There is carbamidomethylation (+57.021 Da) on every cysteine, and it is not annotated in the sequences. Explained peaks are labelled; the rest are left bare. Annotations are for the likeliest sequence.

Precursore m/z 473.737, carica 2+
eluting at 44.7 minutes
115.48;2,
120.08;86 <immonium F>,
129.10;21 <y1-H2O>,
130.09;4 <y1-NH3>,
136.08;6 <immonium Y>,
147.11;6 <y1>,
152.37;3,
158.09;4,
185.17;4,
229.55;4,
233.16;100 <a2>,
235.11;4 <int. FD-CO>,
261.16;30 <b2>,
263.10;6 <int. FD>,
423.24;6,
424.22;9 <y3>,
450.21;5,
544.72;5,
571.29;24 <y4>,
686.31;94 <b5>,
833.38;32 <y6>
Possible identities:
1. LFDFYNK [very strong]
Calculated monoisotopic mass: 945.4596 Da; Share of listed intensity explained: 93%; Bond coverage: 6 of 6; Taxon: Homo sapiens; Precursor neutral mass: 945.459 Da

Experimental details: The analysed material came from Homo sapiens. Fragmentation method: HCD.